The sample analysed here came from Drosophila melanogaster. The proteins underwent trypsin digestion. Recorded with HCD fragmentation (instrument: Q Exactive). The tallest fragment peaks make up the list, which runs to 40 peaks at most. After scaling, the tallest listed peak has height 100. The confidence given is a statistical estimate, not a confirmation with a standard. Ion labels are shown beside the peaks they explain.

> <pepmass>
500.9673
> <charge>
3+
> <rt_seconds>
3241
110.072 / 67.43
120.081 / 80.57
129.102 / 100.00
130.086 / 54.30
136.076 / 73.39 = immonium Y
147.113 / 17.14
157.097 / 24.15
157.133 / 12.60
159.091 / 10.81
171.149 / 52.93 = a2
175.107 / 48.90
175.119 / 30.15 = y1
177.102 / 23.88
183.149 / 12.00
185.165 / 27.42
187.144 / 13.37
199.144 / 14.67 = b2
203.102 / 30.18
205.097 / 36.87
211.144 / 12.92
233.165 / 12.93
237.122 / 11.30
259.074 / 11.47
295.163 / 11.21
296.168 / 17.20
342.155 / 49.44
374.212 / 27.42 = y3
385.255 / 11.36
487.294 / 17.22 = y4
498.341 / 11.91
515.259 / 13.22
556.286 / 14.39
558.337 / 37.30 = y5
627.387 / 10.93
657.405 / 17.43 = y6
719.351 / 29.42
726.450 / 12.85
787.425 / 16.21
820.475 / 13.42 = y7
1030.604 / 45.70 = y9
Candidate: VVGSKPLYVALAQR
Confidence: 99%
Calculated monoisotopic mass: 1499.8824 Da | Precursor error: -1.5 ppm | Intensity explained: 29% | Cleavages seen: 8 of 13 | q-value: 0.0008 | Source protein: Polyadenylate-binding protein (pAbp, P21187) | Species: Drosophila melanogaster | Precursor neutral mass: 1499.880 Da | Order not fixed by the main ion series: G3-K5, P6-L7, A12-Q13